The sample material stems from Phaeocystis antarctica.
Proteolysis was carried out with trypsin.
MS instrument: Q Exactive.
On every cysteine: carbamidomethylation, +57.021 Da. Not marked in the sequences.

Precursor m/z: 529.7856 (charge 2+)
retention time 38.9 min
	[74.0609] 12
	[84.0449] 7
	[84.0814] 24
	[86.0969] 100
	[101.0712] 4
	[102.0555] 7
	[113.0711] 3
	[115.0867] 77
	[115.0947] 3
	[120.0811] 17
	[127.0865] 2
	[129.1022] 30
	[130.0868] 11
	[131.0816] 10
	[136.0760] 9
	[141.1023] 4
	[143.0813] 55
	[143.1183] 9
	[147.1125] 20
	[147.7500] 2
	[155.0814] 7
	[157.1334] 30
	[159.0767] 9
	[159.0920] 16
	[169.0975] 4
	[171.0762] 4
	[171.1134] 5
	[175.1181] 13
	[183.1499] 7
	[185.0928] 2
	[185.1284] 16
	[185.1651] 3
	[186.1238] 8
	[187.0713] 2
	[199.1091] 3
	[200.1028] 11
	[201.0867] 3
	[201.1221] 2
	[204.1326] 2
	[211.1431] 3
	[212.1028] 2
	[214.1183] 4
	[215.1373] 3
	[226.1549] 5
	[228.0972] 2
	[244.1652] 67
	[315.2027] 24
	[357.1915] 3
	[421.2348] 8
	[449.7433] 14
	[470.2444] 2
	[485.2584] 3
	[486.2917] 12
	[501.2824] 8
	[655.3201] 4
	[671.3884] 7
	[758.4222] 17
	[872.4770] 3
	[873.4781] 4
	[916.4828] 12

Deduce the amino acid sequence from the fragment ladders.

At charge 2+, a precursor m/z of 529.7856 gives a neutral mass of 1057.557 Da.

y series, C-terminal residue first, counted from water plus a proton (19.018):
y1 147.1125: +128.0947 = K
y2 244.1652: +97.0527 = P
y3 315.2027: +71.0375 = A
y4 501.2824: +186.0797 = W
y6 671.3884: +170.1060 = maybe A + V, or G + L/I; order not shown
y7 758.4222: +87.0338 = S
y9 916.4828: +158.0606 = maybe A + S, or G + T; order not shown
Between the last y ion and the whole peptide (MH+): 142.08 = a gap consistent with A + A

In the b series, reading runs from the N-terminus and begins at a proton (1.007):
b2 143.0813: +142.0740 = a gap consistent with A + A
b3 200.1028: +57.0215 = G

Between the cleavages of b 200.1028 and y 758.4222, by the precursor mass: 101.05 = T

The steps fix {142.0740}GTS{170.1060}WAPK, where a mass stands for residues that they leave open.

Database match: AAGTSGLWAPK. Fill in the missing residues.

AA weighs 142.074, for the gap of 142.0740.
GL weighs 170.106, for the gap of 170.1060.
Peptide mass: 1057.556 Da (calculated).

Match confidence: confident, 99%
Assignments: T immonium = 74.0609 | K-NH3 immonium = 84.0814 | L/I immonium = 86.0969 | a2 = 115.0867 | y1-H2O = 129.1022 | y1-NH3 = 130.0868 | int. GT-CO = 131.0816 | int. AP-CO = 141.1023 | b2 = 143.0813 | int. GL-CO = 143.1183 | y1 = 147.1125 | int. GT = 159.0767 | W immonium = 159.0920 | int. AP = 169.0975 | int. GL = 171.1134 | b3 = 200.1028 | y2-H2O = 226.1549 | y2 = 244.1652 | y3 = 315.2027 | int. GLW = 357.1915 | y8-H2O²⁺ = 421.2348 | y9-H2O²⁺ = 449.7433 | y10-H2O²⁺ = 485.2584 | y4 = 501.2824 | y6 = 671.3884 | y7 = 758.4222 | y9 = 916.4828